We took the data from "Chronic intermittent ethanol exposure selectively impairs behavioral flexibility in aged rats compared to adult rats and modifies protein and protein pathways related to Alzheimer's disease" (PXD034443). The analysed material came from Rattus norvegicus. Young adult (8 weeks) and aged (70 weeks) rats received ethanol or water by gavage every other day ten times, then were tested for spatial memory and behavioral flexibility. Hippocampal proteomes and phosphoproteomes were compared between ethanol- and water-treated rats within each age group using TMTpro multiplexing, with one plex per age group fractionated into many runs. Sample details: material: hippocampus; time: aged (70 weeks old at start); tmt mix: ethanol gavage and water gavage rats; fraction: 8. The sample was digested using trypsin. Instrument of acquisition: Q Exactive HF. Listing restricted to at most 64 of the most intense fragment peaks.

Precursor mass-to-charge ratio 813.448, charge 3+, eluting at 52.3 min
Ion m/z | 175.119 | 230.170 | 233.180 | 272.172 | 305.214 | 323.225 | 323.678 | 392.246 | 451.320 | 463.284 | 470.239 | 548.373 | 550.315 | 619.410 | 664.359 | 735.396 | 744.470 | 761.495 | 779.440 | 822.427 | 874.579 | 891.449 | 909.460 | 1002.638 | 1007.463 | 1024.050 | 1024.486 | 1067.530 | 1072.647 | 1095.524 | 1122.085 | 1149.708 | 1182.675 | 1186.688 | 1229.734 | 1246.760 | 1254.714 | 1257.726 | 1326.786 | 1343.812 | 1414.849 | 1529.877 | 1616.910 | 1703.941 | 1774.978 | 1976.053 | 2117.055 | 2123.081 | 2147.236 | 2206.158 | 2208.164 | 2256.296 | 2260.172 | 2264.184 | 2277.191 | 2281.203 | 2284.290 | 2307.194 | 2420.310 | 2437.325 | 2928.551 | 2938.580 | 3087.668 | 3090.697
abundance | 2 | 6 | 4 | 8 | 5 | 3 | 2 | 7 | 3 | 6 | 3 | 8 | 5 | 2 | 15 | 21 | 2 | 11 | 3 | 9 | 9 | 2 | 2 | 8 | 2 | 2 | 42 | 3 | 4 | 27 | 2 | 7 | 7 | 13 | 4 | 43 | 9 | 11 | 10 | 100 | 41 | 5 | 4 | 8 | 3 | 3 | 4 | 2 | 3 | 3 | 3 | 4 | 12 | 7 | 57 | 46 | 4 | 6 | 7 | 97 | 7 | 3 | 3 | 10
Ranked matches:
1) [+304.2071]-SASNASSDAPPFQLGK[+304.2071]PR (99%)
Elemental formula: C94[13C]14H174N26[15N]4O33
Calculated monoisotopic mass: 2437.3211 Da
Bond coverage: 16 of 17
Source protein: Sideroflexin-5 (Sfxn5, Q8CFD0)
Organism: Rattus norvegicus
Neutral mass: 2437.322 Da
Cleavage: one end was not made by the enzyme
Stretches of unproven order: G15-K16
Fragment annotation:
ion	m/z
y(1)	175.12
y(2)	272.17
y(4)	761.50
y(5)	874.58
y(6)	1002.64
y(7)	1149.71
y(8)	1246.76
y(9)	1343.81
y(10)	1414.85
y(11)	1529.88
y(12)	1616.91
y(13)	1703.94
y(14)	1774.98
y(16)	1976.05
y(17) 2+	1024.05
b(1)	392.25
b(2)	463.28
b(3)	550.32
b(4)	664.36
b(5)	735.40
b(6)	822.43
b(7)	909.46
b(8)	1024.49
b(9)	1095.52
y(4)-NH3	744.47
y(8)-NH3	1229.73
y(9)-NH3	1326.79
b(7)-H2O	891.45
b(8)-NH3	1007.46
a(9)	1067.53
int(PPFQ)	470.24
cleaved tag	305.21